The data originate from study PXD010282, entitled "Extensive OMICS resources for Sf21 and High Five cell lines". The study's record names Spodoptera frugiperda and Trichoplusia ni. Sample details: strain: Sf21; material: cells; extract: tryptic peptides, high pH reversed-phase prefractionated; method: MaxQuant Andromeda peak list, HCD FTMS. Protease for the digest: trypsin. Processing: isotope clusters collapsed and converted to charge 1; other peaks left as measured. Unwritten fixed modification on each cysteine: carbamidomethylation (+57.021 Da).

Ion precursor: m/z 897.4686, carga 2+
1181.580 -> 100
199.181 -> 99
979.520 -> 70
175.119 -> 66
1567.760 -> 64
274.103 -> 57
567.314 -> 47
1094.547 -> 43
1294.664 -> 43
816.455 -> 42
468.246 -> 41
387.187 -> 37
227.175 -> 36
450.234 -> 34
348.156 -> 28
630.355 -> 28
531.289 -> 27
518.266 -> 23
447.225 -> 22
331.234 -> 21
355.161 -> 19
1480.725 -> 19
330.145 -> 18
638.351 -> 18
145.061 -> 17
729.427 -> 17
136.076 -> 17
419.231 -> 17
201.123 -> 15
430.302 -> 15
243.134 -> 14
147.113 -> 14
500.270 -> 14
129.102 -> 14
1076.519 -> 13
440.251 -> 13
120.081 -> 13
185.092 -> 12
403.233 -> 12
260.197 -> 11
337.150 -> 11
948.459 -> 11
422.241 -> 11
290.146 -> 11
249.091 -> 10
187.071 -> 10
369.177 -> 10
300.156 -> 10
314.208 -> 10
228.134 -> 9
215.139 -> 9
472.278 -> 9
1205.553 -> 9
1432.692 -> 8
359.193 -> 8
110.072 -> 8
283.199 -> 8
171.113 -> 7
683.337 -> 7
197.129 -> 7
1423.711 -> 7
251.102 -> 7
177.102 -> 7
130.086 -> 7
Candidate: LISGELSDYSVVQIDR (99%)
Mods: none
Theoretical neutral mass: 1792.9207 Da
Precursor mass error: +1.1 ppm
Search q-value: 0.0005
Observed mass: 1792.923 Da
Residues the ladder does not order: none
Peak labels:
1181.580  y10
199.181  a2
979.520  y8
175.119  y1
1567.760  y14
274.103  int(SGE)
1094.547  y9
1294.664  y11
816.455  y7
387.187  int(ISGE)
227.175  b2
630.355  y5
531.289  y4
1480.725  y13
145.061  int(SG)
729.427  y6
136.076  immonium Y
201.123  int(IS)
243.134  int(EL)
500.270  b5
403.233  y3
290.146  y2
187.071  int(GE)
300.156  int(GEL)
314.208  b3
228.134  int(VQ)
215.139  int(EL-CO)
472.278  a5
1423.711  y12
251.102  int(YS)